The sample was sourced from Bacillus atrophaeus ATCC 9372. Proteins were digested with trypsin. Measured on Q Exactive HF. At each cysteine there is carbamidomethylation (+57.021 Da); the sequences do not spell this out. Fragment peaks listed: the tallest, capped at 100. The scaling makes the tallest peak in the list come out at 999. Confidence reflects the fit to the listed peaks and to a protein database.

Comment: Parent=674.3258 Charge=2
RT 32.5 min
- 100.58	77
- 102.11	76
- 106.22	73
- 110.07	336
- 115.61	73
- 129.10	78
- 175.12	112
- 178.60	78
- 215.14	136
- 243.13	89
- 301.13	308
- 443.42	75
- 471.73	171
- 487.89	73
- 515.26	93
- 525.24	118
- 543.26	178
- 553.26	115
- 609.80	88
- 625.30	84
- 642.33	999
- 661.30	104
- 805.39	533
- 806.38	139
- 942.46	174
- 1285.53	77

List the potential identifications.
{"EIYHYPNQQR": 0.99}

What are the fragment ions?
110.07,Imm-H
175.12,y1
215.14,a2
243.13,b2
301.13,int YH
471.73,y7 2+
515.26,a4
525.24,b4-H2O
543.26,b4
553.26,y8 2+
609.80,y9 2+
625.30,y5-NH3
642.33,y5
805.39,y6
942.46,y7

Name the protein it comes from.
Spore copper-dependent laccase (Outer coat) (BATR1942_00660, A0ABN3Z8T9), residues 137 to 146.

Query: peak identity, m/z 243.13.
The ion at m/z 243.13 is b2, corresponding to the first 2 residues (EI), charge 1+.